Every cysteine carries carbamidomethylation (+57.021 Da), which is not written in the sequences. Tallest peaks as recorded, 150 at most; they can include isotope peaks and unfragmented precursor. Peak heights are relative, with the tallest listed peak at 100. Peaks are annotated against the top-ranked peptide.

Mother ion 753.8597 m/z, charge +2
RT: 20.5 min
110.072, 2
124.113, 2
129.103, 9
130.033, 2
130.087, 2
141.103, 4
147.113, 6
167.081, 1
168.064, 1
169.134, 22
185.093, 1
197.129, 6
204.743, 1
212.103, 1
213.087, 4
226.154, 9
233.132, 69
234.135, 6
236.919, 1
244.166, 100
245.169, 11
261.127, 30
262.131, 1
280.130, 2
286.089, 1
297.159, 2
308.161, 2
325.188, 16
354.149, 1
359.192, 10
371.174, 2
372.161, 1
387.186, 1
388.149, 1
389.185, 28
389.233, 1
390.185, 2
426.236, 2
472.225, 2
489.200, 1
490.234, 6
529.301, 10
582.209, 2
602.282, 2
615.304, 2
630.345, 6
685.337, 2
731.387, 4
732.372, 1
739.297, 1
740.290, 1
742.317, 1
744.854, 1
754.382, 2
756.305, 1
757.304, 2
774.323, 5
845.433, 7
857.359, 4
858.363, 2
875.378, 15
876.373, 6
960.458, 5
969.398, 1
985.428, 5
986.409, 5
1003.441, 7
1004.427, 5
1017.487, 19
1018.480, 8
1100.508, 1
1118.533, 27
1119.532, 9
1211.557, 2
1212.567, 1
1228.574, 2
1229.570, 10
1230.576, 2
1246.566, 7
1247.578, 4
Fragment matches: [(147.113, "y1 +K"), (244.166, "y2 +P"), (359.192, "y3 +D"), (529.301, "y5 +GL"), (630.345, "y6 +T"), (731.387, "y7 +T"), (845.433, "y8 +N"), (960.458, "y9 +D"), (1017.487, "y10 +G"), (1118.533, "y11 +T"), (261.127, "b2 +M[Oxidation]L"), (389.185, "b3 +Q"), (490.234, "b4 +T"), (129.103, "y1-H2O"), (130.087, "y1-NH3"), (226.154, "y2-H2O"), (1228.574, "y12-H2O"), (1229.570, "y12-NH3"), (197.129, "b2-CH4SO"), (325.188, "b3-CH4SO"), (371.174, "b3-H2O"), (372.161, "b3-NH3"), (426.236, "b4-CH4SO"), (472.225, "b4-H2O"), (233.132, "a2"), (744.854, "parent-H2O 2+"), (185.093, "internal DP-CO"), (213.087, "internal DP"), (387.186, "internal TGLD"), (388.149, "internal TGDN"), (234.135, "a2 isotope"), (245.169, "y2 isotope"), (262.131, "b2 isotope"), (390.185, "b3 isotope"), (1119.532, "y11 isotope"), (1230.576, "y12-NH3 isotope")]
Possible sequences: {"M[Oxidation]LQTGDNTTGLDPK": 0.99}
Modified residues: oxidation on M1
Chemical formula: C61H103N17O25S
Error: +1.1 ppm
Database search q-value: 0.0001
Observed mass: 1505.705 Da

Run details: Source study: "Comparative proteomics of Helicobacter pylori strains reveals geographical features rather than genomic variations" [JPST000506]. Conditions of this sample: organism: Helicobacter pylori. Digested with trypsin.